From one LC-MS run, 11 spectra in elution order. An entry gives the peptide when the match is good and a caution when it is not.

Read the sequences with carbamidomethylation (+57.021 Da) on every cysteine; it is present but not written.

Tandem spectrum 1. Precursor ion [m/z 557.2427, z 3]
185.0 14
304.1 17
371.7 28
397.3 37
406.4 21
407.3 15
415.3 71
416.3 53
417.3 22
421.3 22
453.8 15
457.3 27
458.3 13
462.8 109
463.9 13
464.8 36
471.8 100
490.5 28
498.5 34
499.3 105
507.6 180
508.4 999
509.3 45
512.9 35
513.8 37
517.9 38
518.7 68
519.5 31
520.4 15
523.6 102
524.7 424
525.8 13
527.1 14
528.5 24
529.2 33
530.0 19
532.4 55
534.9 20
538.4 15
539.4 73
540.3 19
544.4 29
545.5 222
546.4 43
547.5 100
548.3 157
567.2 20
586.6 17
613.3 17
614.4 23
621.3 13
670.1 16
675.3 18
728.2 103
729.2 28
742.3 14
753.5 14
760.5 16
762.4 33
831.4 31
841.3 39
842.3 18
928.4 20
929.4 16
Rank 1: RSPSADQSLDDS[+79.9663]PSK (90%) or RSPSADQSLDDSPS[+79.9663]K (10%)
The site of the modification is ambiguous.
Protein match: Potassium voltage-gated channel subfamily KQT member 2 (Kcnq2, Q9Z351)
Observed mass: 1668.706 Da
Order not shown by the fragments: R1-A5, D10-S14
Fragment annotation, assuming the first:
b7^2: 371.7
b8^2: 415.3
y7^2: 421.3
b9-H2O^2: 462.8
y8^2: 464.8
b9^2: 471.8
b5: 499.3
parent-H3PO4^3: 524.7
b6: 614.4
y6: 728.2
y6+i: 729.2
b14^2: 762.4
y7: 841.3
y7+i: 842.3
y8: 928.4

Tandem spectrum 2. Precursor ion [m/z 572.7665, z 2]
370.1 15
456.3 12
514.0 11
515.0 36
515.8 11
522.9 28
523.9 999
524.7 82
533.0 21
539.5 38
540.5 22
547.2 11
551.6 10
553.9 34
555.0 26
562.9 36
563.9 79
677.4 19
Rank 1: RSGS[+79.9663]FQGAVR (35%) or RS[+79.9663]GSFQGAVR (25%)
The site of the modification is ambiguous.
Observed mass: 1143.518 Da
Fragment annotation, assuming the first:
b4-H3PO4: 370.1
parent-H3PO4^2: 523.9
parent-H2O^2: 563.9

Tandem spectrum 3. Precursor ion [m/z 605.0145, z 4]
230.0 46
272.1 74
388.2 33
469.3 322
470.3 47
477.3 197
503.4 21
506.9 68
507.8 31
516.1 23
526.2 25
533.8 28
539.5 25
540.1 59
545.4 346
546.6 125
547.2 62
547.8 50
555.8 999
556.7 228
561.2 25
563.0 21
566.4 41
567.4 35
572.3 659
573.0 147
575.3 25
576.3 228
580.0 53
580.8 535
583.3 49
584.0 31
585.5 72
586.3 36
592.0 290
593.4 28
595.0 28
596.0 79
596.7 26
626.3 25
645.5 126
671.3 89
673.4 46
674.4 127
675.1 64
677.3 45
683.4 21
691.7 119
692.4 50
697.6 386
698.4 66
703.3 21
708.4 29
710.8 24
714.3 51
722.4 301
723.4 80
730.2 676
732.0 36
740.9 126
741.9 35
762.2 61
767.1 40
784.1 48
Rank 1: TQS[+79.9663]SGQDGRPQEEPHAEDLQK (45%) or TQSS[+79.9663]GQDGRPQEEPHAEDLQK (40%) or T[+79.9663]QSSGQDGRPQEEPHAEDLQK (10%)
The site of the modification is ambiguous.
Protein match: Phosphatidylinositol 4-phosphate 5-kinase type-1 gamma (Pip5k1c, O70161)
Observed mass: 2416.029 Da
Fragment annotation, assuming the first:
b2: 230.0
y3: 388.2
y8^2: 469.3
y4: 503.4
y14^3: 545.4
b15^3: 572.3
parent-H3PO4^4: 580.8
y17^3: 645.5
y18^3: 674.4
b13-H3PO4^2: 691.7
y19-H3PO4^3: 697.6
y6: 703.3
y19^3: 730.2
b13^2: 740.9

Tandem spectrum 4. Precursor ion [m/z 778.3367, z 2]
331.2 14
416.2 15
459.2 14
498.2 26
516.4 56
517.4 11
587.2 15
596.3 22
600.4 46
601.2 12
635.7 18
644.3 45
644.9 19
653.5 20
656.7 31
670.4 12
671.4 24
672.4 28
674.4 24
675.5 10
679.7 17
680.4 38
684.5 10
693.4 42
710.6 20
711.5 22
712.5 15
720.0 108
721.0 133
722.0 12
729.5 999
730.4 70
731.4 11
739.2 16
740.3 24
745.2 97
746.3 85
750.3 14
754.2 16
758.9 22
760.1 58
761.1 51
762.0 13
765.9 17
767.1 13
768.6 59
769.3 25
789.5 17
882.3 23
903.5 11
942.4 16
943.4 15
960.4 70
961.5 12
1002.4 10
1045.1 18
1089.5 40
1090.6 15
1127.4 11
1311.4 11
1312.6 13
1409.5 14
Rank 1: AVS[+79.9663]EEGNDSAGGAALK (99%)
Protein match: Phosphodiesterase (Pde4d, E9PVU7)
Observed mass: 1554.659 Da
Order not shown by the fragments: A1-V2, S3-E4, G6-D8, S9-A10, G11-K16
Fragment annotation:
b5-H3PO4: 498.2
y6: 516.4
y6+i: 517.4
b5: 596.3
y14-H3PO4^2: 644.3
y8: 674.4
y8+i: 675.5
y14^2: 693.4
parent-H3PO4^2: 729.5
parent-H2O^2: 769.3
b8: 882.3
b10-H3PO4: 942.4
y11: 960.4
y11+i: 961.5
y12: 1089.5
y12+i: 1090.6
b13-H3PO4: 1127.4

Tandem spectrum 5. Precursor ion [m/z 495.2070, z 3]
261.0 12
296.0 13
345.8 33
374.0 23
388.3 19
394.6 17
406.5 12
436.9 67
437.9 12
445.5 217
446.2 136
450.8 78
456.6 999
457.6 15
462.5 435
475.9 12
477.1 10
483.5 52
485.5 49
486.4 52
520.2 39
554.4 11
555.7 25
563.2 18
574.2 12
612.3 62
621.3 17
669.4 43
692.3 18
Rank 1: HMQMS[+79.9663]SQEALNK (50%) or HMQMSS[+79.9663]QEALNK (40%)
The site of the modification is ambiguous.
Protein match: Voltage-dependent R-type calcium channel subunit alpha-1E (Cacna1e, Q61290)
Observed mass: 1482.599 Da
Fragment annotation, assuming the first:
y3: 374.0
y4: 445.5
parent-H3PO4^3: 462.5
b8^2: 520.2
b9^2: 555.7
b10^2: 612.3
b11^2: 669.4

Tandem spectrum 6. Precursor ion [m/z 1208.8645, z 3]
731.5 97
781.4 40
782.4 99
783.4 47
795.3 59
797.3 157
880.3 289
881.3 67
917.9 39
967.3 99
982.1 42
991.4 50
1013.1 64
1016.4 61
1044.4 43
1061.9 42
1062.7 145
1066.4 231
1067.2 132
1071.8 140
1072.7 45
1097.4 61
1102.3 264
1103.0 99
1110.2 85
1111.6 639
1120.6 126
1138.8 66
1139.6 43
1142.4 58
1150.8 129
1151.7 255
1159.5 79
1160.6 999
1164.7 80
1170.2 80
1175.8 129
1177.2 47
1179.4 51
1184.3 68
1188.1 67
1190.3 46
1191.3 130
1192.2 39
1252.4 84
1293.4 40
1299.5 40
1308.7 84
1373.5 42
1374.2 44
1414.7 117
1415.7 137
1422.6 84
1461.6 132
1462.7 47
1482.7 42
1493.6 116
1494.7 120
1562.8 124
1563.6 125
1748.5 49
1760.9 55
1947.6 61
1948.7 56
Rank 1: DGQAEPAQPEQAAEAPAESSAQPNQLEPGASS[+79.9663]PER (70%) or DGQAEPAQPEQAAEAPAESSAQPNQLEPGAS[+79.9663]SPER (20%)
The site of the modification is ambiguous.
Protein match: Zinc finger and BTB domain-containing protein 20 (Zbtb20, Q8K0L9)
Observed mass: 3623.572 Da
Fragment annotation, assuming the first:
y13^2: 731.5
y14^2: 795.3
b8: 797.3
y8: 880.3
y8+i: 881.3
y17^2: 917.9
y9-H2O: 991.4
y20^2: 1066.4
y21^2: 1102.3
b24^2: 1188.1
b25^2 or y25-H3PO4^2: 1252.4
b26^2: 1308.7
y27^2: 1414.7
b14: 1422.6
y13: 1461.6
y13+i: 1462.7
b15: 1493.6
b15+i: 1494.7
y15-H3PO4 or y30^2: 1562.8

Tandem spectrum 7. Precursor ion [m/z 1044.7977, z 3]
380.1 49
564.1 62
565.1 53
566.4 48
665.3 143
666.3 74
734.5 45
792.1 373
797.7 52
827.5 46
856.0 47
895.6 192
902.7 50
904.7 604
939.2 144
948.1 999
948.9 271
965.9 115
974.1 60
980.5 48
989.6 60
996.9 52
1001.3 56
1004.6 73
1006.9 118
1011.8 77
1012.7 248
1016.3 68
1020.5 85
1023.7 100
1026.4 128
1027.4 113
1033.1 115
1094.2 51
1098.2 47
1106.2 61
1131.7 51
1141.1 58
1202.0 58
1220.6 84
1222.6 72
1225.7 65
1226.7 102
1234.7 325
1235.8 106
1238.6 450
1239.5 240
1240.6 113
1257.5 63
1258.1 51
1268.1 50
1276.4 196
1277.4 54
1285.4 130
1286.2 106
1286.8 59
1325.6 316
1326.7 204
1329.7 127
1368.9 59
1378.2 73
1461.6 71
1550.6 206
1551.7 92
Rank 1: QVVEYYASQGISPGAPRPST[+79.9663]PAMTPSPS[+79.9663]P (30%) or QVVEYYASQGISPGAPRPST[+79.9663]PAMTPS[+79.9663]PSP (15%) or QVVEYYASQGISPGAPRPS[+79.9663]TPAMTPSPS[+79.9663]P (15%) or QVVEYYASQGISPGAPRPSTPAMT[+79.9663]PSPS[+79.9663]P (10%)
The site of the modification is ambiguous.
Observed mass: 3131.371 Da
Fragment annotation, assuming the first:
y3: 380.1
y5: 564.1
y6: 665.3
y6+i: 666.3
y14^2: 792.1
y15^2: 827.5
b17^2: 902.7
y17^2: 904.7
y18^2: 948.1
y19^2: 1004.6
y20^2: 1033.1
b11-H2O: 1220.6
b23-H2O^2: 1225.7
b23^2: 1234.7
b11: 1238.6
b11+i: 1239.5
y24^2: 1257.5
b24-H2O^2 or b24-NH3^2: 1276.4
b24^2: 1285.4
b12: 1325.6
b12+i: 1326.7
y12: 1329.7
b15: 1550.6
b15+i: 1551.7

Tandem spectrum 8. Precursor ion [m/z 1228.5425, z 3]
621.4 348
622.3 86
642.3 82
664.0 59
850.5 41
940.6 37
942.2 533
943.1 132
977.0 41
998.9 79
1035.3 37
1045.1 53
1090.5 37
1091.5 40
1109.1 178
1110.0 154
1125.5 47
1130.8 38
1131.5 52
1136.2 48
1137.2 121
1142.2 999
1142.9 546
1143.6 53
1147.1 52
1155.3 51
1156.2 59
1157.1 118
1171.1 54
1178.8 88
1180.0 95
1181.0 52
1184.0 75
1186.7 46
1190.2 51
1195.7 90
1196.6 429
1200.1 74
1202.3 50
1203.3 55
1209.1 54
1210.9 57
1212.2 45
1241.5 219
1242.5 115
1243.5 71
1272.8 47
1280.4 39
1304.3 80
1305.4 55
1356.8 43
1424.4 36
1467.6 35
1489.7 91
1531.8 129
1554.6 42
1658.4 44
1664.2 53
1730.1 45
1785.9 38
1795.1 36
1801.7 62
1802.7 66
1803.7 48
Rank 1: MEPPS[+79.9663]PTQEGGPSQNALPSTQLDPGGGLMAHEGGMK (85%)
Observed mass: 3682.606 Da
Order not shown by the fragments: M1-E2, P3-S5, P6-E9, G10-S13, Q14-L17, S19-D23, P24-K36
Fragment annotation:
y13^2 or b6-H3PO4: 621.4
b8-H3PO4: 850.5
y19^2: 942.2
y34^3: 1142.2
y23^2: 1155.3
y13: 1241.5
y13+i: 1242.5
y27^2: 1304.3
y31^2: 1531.8
y18: 1785.9
b17: 1801.7
b17+i: 1802.7

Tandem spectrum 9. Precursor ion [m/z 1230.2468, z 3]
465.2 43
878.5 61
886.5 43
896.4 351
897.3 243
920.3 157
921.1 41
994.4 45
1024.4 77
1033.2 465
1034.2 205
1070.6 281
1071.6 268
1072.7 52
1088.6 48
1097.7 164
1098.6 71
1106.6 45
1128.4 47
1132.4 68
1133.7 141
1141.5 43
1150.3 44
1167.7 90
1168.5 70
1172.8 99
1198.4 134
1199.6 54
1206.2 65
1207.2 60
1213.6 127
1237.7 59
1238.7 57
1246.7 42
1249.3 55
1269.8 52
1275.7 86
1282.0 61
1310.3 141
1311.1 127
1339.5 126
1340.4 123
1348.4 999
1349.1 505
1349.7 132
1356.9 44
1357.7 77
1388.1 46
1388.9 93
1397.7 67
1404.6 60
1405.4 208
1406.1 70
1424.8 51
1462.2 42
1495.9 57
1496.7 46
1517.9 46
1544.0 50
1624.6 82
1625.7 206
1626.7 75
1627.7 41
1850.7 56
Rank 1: EGS[+79.9663]LGDELLPLGYAEPEPQEGASAGAPSPTLELASR (80%) or EGSLGDELLPLGY[+79.9663]AEPEPQEGASAGAPSPTLELASR (5%)
The site of the modification is ambiguous.
Protein match: BTB/POZ domain-containing protein KCTD12 (Kctd12, Q6WVG3)
Observed mass: 3687.719 Da
Fragment annotation, assuming the first:
y8: 886.5
b9-H3PO4: 896.4
b9-H3PO4+i: 897.3
y19^2: 920.3
b9: 994.4
y21^2: 1033.2
y10: 1070.6
y22-H2O^2: 1088.6
y22^2: 1097.7
b11-H3PO4: 1106.6
y11: 1141.5
y12: 1198.4
y13: 1269.8
b26^2: 1310.3
y27^2: 1348.4
b27-H2O^2: 1349.7
b14-H3PO4: 1397.7
y28^2: 1404.6
b15: 1624.6
b17: 1850.7

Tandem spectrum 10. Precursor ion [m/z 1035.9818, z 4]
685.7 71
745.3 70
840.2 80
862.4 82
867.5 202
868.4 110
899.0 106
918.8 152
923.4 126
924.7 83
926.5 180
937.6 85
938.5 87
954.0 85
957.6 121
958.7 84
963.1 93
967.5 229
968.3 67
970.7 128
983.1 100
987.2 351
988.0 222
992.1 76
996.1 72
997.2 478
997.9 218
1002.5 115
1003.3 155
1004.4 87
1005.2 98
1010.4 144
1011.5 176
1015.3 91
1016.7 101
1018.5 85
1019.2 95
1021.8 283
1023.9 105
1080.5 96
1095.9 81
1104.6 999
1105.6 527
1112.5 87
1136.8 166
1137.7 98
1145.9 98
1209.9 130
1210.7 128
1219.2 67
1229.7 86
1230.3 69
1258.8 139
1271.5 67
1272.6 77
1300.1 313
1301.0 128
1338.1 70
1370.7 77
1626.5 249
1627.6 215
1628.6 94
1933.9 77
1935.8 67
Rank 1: ASNSLIS[+79.9663]GLSQDEEDPPLPPTPMNSLVDECPLDQGLPK (25%) or ASNS[+79.9663]LISGLSQDEEDPPLPPTPMNSLVDECPLDQGLPK (20%) or AS[+79.9663]NSLISGLSQDEEDPPLPPTPMNSLVDECPLDQGLPK (15%)
The site of the modification is ambiguous.
Observed mass: 4139.898 Da
Fragment annotation, assuming the first:
y12^2: 685.7
y8: 867.5
y8+i: 868.4
b9: 923.4
b10: 1010.4
parent-H3PO4^4: 1011.5
y20^2: 1104.6
y22^2: 1209.9
y11: 1271.5
y12: 1370.7
b15: 1626.5
b15+i: 1627.6
b18: 1933.9

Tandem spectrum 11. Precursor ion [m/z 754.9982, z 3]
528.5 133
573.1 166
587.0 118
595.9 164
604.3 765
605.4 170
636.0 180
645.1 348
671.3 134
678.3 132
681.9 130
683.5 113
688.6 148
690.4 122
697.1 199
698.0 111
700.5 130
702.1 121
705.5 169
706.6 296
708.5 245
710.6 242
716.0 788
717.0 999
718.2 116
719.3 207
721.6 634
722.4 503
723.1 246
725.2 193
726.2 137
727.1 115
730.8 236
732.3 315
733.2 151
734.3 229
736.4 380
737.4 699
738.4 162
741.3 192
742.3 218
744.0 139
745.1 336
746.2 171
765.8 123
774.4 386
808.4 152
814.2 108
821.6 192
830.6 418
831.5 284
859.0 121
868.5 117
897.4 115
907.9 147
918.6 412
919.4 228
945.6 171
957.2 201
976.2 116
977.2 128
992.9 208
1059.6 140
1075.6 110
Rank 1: S[+79.9663]SSS[+79.9663]PELQTLQDILGDLGDK (35%) or SSS[+79.9663]S[+79.9663]PELQTLQDILGDLGDK (15%) or SS[+79.9663]SS[+79.9663]PELQTLQDILGDLGDK (15%) or S[+79.9663]SS[+79.9663]SPELQTLQDILGDLGDK (10%)
The site of the modification is ambiguous.
Observed mass: 2261.973 Da
Fragment annotation, assuming the first:
b10^2: 595.9
y6: 604.3
y6+i: 605.4
y13^2 or b12-H2O^2: 708.5
y8 or b14^2: 830.6
b15^2: 859.0
y9: 945.6
b8: 976.2

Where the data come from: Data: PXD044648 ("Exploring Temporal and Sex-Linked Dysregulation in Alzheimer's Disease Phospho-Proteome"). Species of origin: Mus musculus. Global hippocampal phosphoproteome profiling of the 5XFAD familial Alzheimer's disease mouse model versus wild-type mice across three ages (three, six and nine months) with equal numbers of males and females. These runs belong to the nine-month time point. Hippocampus lysed in 2% SDS with protease/phosphatase inhibitors, FASP digestion with LysC/trypsin, C18 desalting, TiO2 phosphopeptide enrichment; 300 ng injected, randomized; NanoAcquity UPLC with Orbitrap Elite LC-MS/MS. Sample conditions: material: hippocampus; time: 9 months of age; extract: TiO2-enriched phosphopeptides. Protein cleavage by trypsin. The peptide ions were fragmented by CID; the mass spectrometer was LTQ Orbitrap Elite. Expect fragment mass errors of up to 0.5 m/z.